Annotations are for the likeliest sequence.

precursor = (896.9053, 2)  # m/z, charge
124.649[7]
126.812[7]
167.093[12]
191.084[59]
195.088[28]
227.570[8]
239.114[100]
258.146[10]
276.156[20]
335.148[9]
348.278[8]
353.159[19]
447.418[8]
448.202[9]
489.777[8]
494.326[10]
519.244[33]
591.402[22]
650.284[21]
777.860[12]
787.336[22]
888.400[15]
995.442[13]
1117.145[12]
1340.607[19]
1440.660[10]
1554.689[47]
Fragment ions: y2+ at 276.16, y4+ at 448.20, y5+ at 519.24, y6+ at 650.28, y7+ at 787.34, y9+ at 995.44, y14+ at 1440.66, y15+ at 1554.69, y15++ at 777.86, b2+ at 239.11, b3+ at 353.16, y2-H2O+ at 258.15, b3-H2O+ at 335.15, parent-NH3++ at 888.40
Top candidate: THNTTSGVAHHMAGDEK, probability 0.99
Molecular formula: C72H113N25O27S | Share of listed intensity explained: 62% | Bond coverage: 8 of 16 | Organism: Streptomyces rimosus | Neutral mass: 1791.796 Da | Order not fixed by the main ion series: T1-H2, T4-V8, A9-H10, G14-D15, E16-K17

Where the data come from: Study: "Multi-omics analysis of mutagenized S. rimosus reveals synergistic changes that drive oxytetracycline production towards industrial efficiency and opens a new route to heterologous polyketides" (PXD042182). This sample is of Streptomyces rimosus subsp. rimosus origin. Conditions of this sample: material: cells. The proteins were cleaved with trypsin. Spectrometer: Q Exactive HF. Note that fragments of known charge are reported as if singly charged.